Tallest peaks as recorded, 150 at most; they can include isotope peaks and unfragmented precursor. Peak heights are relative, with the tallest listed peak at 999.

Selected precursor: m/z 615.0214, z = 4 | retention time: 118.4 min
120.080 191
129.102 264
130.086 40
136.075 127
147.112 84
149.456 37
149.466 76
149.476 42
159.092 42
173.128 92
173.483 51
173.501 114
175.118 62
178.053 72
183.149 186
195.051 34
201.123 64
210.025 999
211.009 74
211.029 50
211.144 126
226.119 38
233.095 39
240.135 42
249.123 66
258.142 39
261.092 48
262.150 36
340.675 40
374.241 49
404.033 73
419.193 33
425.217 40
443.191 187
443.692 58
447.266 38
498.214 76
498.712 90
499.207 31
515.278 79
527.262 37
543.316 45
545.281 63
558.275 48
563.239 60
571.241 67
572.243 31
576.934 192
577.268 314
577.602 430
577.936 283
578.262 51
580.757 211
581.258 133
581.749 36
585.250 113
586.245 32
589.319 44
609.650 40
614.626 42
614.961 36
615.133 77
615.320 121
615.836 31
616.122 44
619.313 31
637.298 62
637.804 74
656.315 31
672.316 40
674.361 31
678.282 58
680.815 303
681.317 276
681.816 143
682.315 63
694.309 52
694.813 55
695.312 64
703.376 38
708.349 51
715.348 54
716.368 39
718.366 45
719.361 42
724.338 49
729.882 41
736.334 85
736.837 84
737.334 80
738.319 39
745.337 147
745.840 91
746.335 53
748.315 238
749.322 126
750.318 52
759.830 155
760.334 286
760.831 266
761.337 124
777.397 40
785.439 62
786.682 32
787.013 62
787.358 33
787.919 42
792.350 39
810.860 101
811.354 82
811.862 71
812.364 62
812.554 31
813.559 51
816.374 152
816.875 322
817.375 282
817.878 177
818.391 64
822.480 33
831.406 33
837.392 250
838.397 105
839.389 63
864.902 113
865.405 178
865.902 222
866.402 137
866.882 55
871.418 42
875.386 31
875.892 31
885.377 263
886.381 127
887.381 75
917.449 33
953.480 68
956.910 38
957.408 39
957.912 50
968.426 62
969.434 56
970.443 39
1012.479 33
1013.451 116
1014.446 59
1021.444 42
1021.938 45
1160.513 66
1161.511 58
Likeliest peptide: VGMKEYEMESLFQHYC[+57.0215]YSR (prob. 99%)
Modifications: carbamidomethylation on C16
Mass error: -1.4 ppm
Cleavages seen: 16 of 18
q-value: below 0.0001
Source protein: Xaa-Pro dipeptidase (Pepd, Q11136)
Residues: 215-233
Species: Mus musculus
Order taken from the database: G2-K4
Peaks accounted for: 120.080 immonium F | 129.102 a(2) | 136.075 immonium Y | 175.118 y(1) | 262.150 y(2) | 419.193 b(7)++ | 425.217 y(3) | 443.191 y(6)++ | 443.692 y(6)++ M+1 | 498.214 y(7)-H2O++ | 498.712 y(7)-NH3++ | 527.262 b(5)-H2O | 545.281 b(5) | 580.757 y(8)++ | 581.258 y(8)++ M+1 | 585.250 y(4) | 637.298 y(9)++ | 637.804 y(9)++ M+1 | 680.815 y(10)++ | 681.317 y(10)++ M+1 | 681.816 y(10)++ M+2 | 682.315 y(10)++ M+3 | 708.349 b(6) | 736.334 y(11)-H2O++ | 736.837 y(11)-H2O++ M+1 | 737.334 y(11)-H2O++ M+2 | 745.337 y(11)++ | 745.840 y(11)++ M+1 | 748.315 y(5) | 749.322 y(5) M+1 | 750.318 y(5) M+2 | 786.682 y(18)+++ | 787.013 y(18)+++ M+1 | 810.860 y(12)++ | 837.392 b(7) | 838.397 b(7) M+1 | 875.386 y(13)++ | 875.892 y(13)++ M+1 | 885.377 y(6) | 886.381 y(6) M+1 | 887.381 y(6) M+2 | 956.910 y(14)++ | 957.408 y(14)++ M+1 | 957.912 y(14)++ M+2 | 968.426 b(8) | 969.434 b(8) M+1 | 970.443 b(8) M+2 | 1013.451 y(7) | 1014.446 y(7) M+1 | 1021.444 y(15)++ | 1021.938 y(15)++ M+1 | 1160.513 y(8) | 1161.511 y(8) M+1

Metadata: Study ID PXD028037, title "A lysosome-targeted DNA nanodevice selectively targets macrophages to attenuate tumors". The sample was prepared from Mus musculus. The sample was digested using trypsin. Instrument: Orbitrap Fusion Lumos; fragmentation: HCD.